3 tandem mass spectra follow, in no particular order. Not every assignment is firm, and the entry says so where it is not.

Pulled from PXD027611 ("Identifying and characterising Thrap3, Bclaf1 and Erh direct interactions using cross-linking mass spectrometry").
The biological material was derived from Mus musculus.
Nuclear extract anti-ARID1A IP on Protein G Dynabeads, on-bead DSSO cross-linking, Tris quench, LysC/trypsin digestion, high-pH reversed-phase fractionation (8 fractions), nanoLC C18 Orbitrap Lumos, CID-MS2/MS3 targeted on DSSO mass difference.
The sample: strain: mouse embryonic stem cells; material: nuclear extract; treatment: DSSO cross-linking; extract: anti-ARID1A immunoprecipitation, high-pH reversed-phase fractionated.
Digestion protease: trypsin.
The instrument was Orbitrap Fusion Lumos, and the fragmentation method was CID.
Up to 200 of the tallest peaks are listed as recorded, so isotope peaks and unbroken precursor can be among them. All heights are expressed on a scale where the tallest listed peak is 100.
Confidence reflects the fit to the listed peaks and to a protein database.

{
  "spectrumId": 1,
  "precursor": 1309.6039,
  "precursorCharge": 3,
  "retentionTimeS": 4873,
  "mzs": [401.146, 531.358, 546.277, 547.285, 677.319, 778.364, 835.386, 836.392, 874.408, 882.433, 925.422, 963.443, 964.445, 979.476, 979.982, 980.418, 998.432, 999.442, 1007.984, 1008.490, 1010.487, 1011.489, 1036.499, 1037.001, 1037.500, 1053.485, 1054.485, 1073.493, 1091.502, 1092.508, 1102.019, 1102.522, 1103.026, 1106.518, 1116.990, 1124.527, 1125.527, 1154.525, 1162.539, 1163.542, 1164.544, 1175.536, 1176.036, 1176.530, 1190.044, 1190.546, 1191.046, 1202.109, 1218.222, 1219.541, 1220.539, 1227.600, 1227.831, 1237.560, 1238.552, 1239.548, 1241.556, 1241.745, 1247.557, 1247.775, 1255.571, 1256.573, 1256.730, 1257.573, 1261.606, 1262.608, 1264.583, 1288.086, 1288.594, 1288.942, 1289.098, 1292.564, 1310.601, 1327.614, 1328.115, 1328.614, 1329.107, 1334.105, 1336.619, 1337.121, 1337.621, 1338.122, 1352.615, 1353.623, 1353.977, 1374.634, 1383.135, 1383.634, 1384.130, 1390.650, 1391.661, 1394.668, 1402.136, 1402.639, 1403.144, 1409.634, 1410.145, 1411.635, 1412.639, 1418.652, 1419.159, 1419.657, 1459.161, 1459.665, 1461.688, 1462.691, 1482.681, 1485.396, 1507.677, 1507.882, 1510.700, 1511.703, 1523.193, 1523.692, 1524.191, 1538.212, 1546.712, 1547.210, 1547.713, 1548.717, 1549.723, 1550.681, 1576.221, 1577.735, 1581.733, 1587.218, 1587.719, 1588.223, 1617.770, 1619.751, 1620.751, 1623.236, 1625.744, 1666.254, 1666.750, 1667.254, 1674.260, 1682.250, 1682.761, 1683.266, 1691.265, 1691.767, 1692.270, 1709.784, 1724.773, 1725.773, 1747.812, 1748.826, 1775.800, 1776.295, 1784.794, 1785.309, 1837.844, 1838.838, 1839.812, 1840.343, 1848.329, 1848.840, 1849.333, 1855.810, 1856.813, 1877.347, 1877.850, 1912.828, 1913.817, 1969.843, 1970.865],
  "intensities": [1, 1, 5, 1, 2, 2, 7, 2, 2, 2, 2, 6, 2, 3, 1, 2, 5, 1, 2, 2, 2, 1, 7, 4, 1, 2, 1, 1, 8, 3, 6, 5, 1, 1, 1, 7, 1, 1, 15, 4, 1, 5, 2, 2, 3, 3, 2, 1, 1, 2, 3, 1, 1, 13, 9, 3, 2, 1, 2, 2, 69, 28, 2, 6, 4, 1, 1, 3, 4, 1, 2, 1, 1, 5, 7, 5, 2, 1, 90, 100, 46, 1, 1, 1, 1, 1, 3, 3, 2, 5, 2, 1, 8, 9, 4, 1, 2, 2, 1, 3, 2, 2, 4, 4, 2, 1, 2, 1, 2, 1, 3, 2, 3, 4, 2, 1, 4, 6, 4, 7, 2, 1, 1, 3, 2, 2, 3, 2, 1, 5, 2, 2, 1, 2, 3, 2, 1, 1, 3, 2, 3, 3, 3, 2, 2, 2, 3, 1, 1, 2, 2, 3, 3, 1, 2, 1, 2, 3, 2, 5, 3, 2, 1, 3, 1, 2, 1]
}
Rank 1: VSAPPGSSAQQNMPPQM[+15.9949]MGGPIQASAEVAQQGTMWQGR (probable, 95%)
Peak labels:
  546.277 y4
  547.285 y4 isotope
  677.319 y5
  778.364 y6
  835.386 y7
  836.392 y7 isotope
  874.408 y16^2
  882.433 b10
  963.443 y8
  964.445 y8 isotope
  979.476 y18^2
  979.982 y18^2 isotope
  1007.984 y19^2
  1008.490 y19^2 isotope
  1010.487 b11
  1011.489 b11 isotope
  1036.499 y20^2
  1037.001 y20^2 isotope
  1037.500 y20^2 2nd isotope
  1073.493 y9-18
  1091.502 y9
  1092.508 y9 isotope
  1102.019 y21^2
  1102.522 y21^2 isotope
  1103.026 y21^2 2nd isotope
  1106.518 b12-18
  1124.527 b12
  1125.527 b12 isotope
  1162.539 y10
  1163.542 y10 isotope
  1164.544 y10 2nd isotope
  1175.536 y22^2
  1176.036 y22^2 isotope
  1176.530 y22^2 2nd isotope
  1237.560 b13-18
  1255.571 b13
  1256.573 b13 isotope
  1257.573 b13 2nd isotope
  1261.606 y11
  1262.608 y11 isotope
  1288.086 y24^2
  1288.594 y24^2 isotope
  1289.098 y24^2 2nd isotope
  1327.614 y25-18^2
  1328.115 y25-18^2 isotope
  1328.614 y25-18^2 2nd isotope
  1329.107 y25-18^2 3rd isotope
  1336.619 y25^2
  1337.121 y25^2 isotope
  1337.621 y25^2 2nd isotope
  1338.122 y25^2 3rd isotope
  1352.615 b14
  1353.623 b14 isotope
  1390.650 y12
  1391.661 y12 isotope
  1402.136 y26^2
  1402.639 y26^2 isotope
  1403.144 y26^2 2nd isotope
  1459.161 y27^2
  1459.665 y27^2 isotope
  1461.688 y13
  1462.691 y13 isotope
  1523.193 y28^2
  1523.692 y28^2 isotope
  1524.191 y28^2 2nd isotope
  1548.717 y14
  1549.723 y14 isotope
  1577.735 b16
  1587.218 y29^2
  1587.719 y29^2 isotope
  1588.223 y29^2 2nd isotope
  1619.751 y15
  1620.751 y15 isotope
  1666.254 y31^2
  1666.750 y31^2 isotope
  1667.254 y31^2 2nd isotope
  1724.773 b17
  1725.773 b17 isotope
  1747.812 y16
  1748.826 y16 isotope
  1848.840 b19-64
  1855.810 b18
  1856.813 b18 isotope
  1912.828 b19
  1913.817 b19 isotope
  1969.843 b20

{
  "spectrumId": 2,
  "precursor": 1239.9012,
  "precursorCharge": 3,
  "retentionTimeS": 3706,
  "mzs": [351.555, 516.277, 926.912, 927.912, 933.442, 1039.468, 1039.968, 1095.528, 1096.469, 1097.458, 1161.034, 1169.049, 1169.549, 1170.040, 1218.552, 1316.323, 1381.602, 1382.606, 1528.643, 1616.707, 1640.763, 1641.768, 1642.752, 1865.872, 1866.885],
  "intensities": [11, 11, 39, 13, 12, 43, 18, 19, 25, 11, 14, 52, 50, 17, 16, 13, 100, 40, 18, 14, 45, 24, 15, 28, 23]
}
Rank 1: VRTEPGIGPEGNM[+15.9949]GTGAPQPNLM[+15.9949]PSTPDSGMYSPSR (uncertain, 60%)
Peak labels:
  926.912 y17^2
  933.442 b19^2
  1039.468 y19^2
  1039.968 y19^2 isotope
  1095.528 b22^2
  1096.469 y10
  1169.049 b23^2
  1169.549 b23^2 isotope
  1170.040 b23^2 2nd isotope
  1381.602 y13
  1382.606 y13 isotope
  1528.643 y14
  1616.707 y32^2
  1640.763 b17
  1641.768 b17 isotope
  1865.872 b19
  1866.885 b19 isotope

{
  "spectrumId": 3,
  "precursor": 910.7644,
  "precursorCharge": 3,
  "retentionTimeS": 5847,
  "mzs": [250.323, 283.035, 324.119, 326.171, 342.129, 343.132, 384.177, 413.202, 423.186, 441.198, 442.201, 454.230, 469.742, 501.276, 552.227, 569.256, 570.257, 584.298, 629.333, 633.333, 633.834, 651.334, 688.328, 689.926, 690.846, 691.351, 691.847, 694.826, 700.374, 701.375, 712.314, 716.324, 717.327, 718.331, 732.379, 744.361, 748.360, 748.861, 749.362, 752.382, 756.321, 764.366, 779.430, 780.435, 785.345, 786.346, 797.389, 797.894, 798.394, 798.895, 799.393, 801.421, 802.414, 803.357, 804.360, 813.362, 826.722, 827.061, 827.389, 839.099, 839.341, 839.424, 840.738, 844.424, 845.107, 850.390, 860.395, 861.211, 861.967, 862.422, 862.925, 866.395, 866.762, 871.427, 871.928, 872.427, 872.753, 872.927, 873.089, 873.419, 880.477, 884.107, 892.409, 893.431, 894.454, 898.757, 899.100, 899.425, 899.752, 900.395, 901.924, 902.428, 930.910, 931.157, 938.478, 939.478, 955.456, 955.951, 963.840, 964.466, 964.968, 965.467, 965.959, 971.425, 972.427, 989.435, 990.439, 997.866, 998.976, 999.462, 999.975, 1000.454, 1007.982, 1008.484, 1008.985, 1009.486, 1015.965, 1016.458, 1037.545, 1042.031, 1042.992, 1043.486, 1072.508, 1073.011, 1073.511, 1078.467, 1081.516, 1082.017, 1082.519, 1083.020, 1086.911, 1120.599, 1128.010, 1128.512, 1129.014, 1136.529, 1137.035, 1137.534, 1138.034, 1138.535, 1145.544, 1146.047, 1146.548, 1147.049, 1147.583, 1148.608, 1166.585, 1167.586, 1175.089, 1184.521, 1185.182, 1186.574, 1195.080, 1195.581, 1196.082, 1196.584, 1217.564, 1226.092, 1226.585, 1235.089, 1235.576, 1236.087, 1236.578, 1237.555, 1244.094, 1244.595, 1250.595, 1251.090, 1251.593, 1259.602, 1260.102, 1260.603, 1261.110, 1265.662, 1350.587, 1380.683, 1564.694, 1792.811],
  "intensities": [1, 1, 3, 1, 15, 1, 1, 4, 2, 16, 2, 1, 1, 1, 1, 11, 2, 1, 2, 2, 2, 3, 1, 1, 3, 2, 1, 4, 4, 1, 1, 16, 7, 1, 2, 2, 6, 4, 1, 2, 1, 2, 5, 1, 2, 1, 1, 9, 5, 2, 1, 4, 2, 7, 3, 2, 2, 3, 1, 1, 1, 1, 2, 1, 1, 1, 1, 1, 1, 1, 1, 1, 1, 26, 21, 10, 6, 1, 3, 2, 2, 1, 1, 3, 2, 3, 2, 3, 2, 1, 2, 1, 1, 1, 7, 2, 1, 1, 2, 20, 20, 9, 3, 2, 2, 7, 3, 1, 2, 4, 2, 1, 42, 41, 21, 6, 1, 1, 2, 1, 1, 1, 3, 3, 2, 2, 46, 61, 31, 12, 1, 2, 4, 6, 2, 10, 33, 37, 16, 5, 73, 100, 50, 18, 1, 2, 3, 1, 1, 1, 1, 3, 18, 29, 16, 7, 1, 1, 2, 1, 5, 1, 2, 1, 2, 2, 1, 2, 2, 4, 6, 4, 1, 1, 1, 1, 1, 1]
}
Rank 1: unknown